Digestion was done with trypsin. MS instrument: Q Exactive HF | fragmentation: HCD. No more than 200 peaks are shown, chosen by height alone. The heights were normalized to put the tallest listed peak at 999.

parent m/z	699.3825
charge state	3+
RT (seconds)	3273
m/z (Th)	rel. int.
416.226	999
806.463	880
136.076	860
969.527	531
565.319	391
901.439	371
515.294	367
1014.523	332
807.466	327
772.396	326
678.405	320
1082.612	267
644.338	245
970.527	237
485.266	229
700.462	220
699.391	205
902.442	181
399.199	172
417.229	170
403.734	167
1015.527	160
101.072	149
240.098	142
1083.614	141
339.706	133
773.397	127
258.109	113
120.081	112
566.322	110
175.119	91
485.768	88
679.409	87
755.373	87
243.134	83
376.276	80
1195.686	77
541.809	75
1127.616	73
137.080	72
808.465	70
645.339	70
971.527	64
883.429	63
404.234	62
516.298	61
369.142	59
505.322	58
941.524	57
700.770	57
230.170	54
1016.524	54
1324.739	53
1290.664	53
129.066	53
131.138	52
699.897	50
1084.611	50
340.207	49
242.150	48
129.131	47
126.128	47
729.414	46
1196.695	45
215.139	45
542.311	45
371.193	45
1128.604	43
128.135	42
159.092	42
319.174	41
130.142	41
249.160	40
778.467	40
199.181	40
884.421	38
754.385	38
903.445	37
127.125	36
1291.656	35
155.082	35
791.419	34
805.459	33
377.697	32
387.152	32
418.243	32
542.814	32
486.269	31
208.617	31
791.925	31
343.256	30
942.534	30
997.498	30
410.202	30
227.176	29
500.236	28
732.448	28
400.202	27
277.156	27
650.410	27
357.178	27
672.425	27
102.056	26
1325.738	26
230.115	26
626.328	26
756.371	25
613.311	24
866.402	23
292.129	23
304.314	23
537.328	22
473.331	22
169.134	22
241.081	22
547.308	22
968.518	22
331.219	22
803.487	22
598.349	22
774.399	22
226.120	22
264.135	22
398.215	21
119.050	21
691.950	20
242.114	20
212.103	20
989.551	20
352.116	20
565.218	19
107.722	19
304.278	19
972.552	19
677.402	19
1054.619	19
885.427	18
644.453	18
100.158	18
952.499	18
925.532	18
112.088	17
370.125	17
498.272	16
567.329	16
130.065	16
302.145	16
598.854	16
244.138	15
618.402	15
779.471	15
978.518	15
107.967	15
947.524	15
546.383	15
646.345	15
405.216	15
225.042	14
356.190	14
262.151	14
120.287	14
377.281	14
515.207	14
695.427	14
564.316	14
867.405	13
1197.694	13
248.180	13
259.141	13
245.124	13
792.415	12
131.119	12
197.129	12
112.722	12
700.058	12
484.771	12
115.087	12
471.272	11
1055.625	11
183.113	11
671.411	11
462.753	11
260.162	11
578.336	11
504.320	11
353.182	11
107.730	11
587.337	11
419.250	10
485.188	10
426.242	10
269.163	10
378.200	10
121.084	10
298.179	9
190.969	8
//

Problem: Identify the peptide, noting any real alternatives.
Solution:
  (tmt)-TSFIQYLLEQEVPGSR - 0.99

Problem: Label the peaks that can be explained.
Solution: imm Q 101.072 | imm E 102.056 | imm R-17 112.088 | imm F 120.081 | imm F 13C 121.084 | reporter 126.128 | reporter 127.125 | reporter 128.135 | reporter 129.131 | reporter 130.142 | reporter 131.138 | imm Y 136.076 | imm Y 13C 137.080 | internal PG 155.082 | internal VP-28 169.134 | y1 175.119 | internal VP 197.129 | internal LL-28 199.181 | y4(2+) 208.617 | internal LE-28 215.139 | internal LL 227.176 | internal EQ-28 230.115 | intact tag 230.170 | internal EQ-18 240.098 | internal PGS 242.114 | internal IQ 242.150 | internal LE 243.134 | internal LE 13C 244.138 | y2-17 245.124 | internal YL-28 249.160 | internal EQ 258.109 | y2 262.151 | internal QY-28 264.135 | internal YL 277.156 | internal QY 292.129 | y3-17 302.145 | y3 319.174 | b1 331.219 | internal LEQ-18 353.182 | internal QEV 357.178 | internal EQE-18 369.142 | internal LEQ 371.193 | y7-18(2+) 377.697 | y7-18(2+) 13C 378.200 | internal EQE 387.152 | y4-18 398.215 | y4-17 399.199 | y4-17 13C 400.202 | internal IQY 405.216 | y4 416.226 | y4 13C 417.229 | y5-17 498.272 | internal LEQE 500.236 | y5 515.294 | y5 13C 516.298 | a3 537.328 | b3-18 547.308 | b3 565.319 | b3 13C 566.322 | b3 13C2 567.329 | y6-18 626.328 | y6 644.338 | y6 13C 645.339 | y6 13C2 646.345 | a4 650.410 | b4 678.405 | b4 13C 679.409 | y7-18 754.385 | y7-17 755.373 | y7-17 13C 756.371 | y7 772.396 | y7 13C 773.397 | y7 13C2 774.399 | a5 778.467 | a5 13C 779.471 | b5 806.463 | b5 13C 807.466 | b5 13C2 808.465 | y8-18 883.429 | y8-17 884.421 | y8-17 13C 885.427 | y8 901.439 | y8 13C 902.442 | y8 13C2 903.445 | b6-17 952.499 | b6 969.527 | b6 13C 970.527 | b6 13C2 971.527 | y9-17 997.498 | y9 1014.523 | y9 13C 1015.527 | y9 13C2 1016.524 | a7 1054.619 | a7 13C 1055.625 | b7 1082.612 | b7 13C 1083.614 | b7 13C2 1084.611 | y10 1127.616 | b8 1195.686 | b8 13C 1196.695 | b8 13C2 1197.694 | y11 1290.664 | b9 1324.739 | b9 13C 1325.738

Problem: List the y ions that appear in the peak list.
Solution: y1, y2, y3, y4, y5, y6, y7, y8, y9, y10 and y11.